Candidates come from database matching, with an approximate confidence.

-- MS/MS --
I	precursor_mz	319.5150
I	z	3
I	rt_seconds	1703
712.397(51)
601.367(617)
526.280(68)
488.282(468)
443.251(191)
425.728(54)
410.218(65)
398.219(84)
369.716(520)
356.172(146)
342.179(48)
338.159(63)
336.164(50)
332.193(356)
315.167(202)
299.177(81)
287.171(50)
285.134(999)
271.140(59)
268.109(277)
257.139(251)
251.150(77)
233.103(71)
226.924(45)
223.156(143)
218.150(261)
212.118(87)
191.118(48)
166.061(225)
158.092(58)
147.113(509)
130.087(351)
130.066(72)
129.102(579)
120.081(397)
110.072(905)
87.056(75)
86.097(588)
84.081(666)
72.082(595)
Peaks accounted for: {"147.113": "y_1 +K", "218.150": "y_2 +A", "332.193": "y_3 +N", "488.282": "y_5 +GV", "601.367": "y_6 +L", "369.716": "y_7^2+ +H", "443.251": "y_8^2+ +F", "356.172": "b_3 +AFH", "526.280": "b_5 +LG", "129.102": "y_1-H2O", "130.087": "y_1-NH3", "315.167": "y_3-NH3", "338.159": "b_3-H2O", "191.118": "a_2", "223.156": "HL-CO internal", "251.150": "HL internal", "257.139": "FH-CO internal", "271.140": "GVN internal", "285.134": "FH internal", "342.179": "GVNA internal", "398.219": "FHL internal", "72.082": "immonium V", "84.081": "immonium K-NH3", "86.097": "immonium L/I", "87.056": "immonium N", "110.072": "immonium H", "120.081": "immonium F"}
Potential peptides: {"AFHLGVNAK": "high"}
Elemental formula: C44H69N13O11 | Calculated monoisotopic mass: 955.5240 Da | Intensity explained: 89% | Cleavages seen: 8 of 8 | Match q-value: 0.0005 | Species: Helicobacter pylori | Observed mass: 955.523 Da | Order not fixed by the main ion series: none

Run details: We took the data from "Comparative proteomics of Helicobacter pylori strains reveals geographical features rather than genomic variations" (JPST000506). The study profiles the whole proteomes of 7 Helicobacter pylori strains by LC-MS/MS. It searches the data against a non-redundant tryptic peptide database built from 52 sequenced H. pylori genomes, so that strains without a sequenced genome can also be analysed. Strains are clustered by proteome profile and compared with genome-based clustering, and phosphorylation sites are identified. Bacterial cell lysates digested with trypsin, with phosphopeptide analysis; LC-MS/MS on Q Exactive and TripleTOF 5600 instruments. The sample: organism: Helicobacter pylori. Proteolysis: trypsin.